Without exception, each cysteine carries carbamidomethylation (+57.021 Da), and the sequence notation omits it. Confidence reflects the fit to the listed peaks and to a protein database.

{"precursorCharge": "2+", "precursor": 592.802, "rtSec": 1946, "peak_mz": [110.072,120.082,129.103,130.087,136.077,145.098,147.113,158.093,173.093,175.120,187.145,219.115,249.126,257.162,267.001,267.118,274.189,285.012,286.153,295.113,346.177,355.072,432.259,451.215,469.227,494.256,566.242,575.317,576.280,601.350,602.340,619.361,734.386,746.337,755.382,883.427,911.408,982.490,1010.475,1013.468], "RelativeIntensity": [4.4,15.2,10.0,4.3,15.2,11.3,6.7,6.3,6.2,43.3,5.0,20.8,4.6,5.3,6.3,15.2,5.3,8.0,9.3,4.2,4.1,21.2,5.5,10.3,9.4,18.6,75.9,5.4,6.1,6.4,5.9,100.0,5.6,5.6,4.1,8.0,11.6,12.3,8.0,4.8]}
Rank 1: YMRDPTFVR
Confidence in the match: 99%
Could also be: none
Modified residues: none
Elemental formula: C53H81N15O14S
Theoretical neutral mass: 1183.5808 Da
Bonds covered: 5 of 8
Observed mass: 1183.589 Da
Stretches of unproven order: Y1-M2, P5-F7
Peak assignments: {"F immonium": 120.082, "Y immonium": 136.077, "y(1)-NH3": 158.093, "y(1)": 175.120, "internal-TF": 249.126, "y(2)-NH3": 257.162, "a(2)": 267.118, "y(2)": 274.189, "b(2)": 295.113, "internal-PTF": 346.177, "b(3)": 451.215, "b(4)": 566.242, "y(5)-H2O": 601.350, "y(5)": 619.361, "y(6)": 734.386, "b(6)-H2O": 746.337, "b(7)": 911.408, "a(8)": 982.490, "b(8)": 1010.475}

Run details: The biological material was derived from Homo sapiens. Proteins were subjected to digestion with trypsin. Fragmentation used: HCD.